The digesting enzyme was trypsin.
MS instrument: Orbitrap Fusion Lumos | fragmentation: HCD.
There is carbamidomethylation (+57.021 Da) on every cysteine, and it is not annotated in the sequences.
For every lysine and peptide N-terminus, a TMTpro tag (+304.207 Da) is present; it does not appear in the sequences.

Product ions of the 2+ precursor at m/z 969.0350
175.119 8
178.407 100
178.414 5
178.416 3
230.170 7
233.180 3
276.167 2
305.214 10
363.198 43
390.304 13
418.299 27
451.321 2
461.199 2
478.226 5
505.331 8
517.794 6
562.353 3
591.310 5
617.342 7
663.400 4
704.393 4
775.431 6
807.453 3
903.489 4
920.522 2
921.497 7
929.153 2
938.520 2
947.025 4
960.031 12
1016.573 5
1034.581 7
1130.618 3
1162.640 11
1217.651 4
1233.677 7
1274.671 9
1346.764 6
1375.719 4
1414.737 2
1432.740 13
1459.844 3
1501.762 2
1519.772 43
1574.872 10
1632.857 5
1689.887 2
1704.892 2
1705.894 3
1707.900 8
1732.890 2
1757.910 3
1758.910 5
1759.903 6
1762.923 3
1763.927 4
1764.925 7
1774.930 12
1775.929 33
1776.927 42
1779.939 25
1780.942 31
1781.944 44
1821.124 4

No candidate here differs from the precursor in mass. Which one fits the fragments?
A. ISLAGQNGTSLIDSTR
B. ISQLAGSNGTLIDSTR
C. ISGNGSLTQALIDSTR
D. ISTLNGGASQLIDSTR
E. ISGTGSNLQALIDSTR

Answer E: ISGTGSNLQALIDSTR.

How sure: almost certain
Fragment annotation:
175.119 y1
276.167 y2
363.198 y3
478.226 y4
591.310 y5
704.393 y6
775.431 y7
903.489 y8
1016.573 y9
1130.618 y10
1217.651 y11
1274.671 y12
1375.719 y13
1432.740 y14
1519.772 y15
418.299 b1
505.331 b2
562.353 b3
663.400 b4
807.453 b6
921.497 b7
1034.581 b8
1162.640 b9
1233.677 b10
1346.764 b11
1459.844 b12
1574.872 b13
461.199 y4-NH3
1414.737 y14-H2O
1501.762 y15-H2O
390.304 a1
960.031 prec-H2O++
305.214 tag ion